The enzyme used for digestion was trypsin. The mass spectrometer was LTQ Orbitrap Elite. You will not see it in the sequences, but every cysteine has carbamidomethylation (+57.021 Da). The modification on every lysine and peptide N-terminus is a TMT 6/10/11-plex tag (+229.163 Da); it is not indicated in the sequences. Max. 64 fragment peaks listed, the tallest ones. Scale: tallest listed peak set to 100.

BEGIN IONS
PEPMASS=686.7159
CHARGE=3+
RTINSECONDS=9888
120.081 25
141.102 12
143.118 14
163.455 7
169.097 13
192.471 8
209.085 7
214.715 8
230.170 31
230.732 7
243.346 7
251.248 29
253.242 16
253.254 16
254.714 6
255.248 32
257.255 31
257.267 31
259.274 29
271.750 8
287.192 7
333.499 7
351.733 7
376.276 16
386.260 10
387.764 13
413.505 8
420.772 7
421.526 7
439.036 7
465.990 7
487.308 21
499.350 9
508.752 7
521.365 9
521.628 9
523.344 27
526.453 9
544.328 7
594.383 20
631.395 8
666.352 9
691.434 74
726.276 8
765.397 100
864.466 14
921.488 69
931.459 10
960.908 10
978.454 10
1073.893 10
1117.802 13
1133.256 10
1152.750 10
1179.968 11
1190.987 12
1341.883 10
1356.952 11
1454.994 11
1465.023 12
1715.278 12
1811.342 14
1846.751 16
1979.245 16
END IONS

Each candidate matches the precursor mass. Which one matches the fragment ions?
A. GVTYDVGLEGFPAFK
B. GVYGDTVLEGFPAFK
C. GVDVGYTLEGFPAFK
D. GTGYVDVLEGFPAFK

Chosen: A (GVTYDVGLEGFPAFK).

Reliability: 99%
Fragment assignments:
y1 376.276
y2 523.344
y3 594.383
y4 691.434
b1 287.192
b2 386.260
b3 487.308
b5 765.397
b6 864.466
b7 921.488
F immonium 120.081
cleaved tag 230.170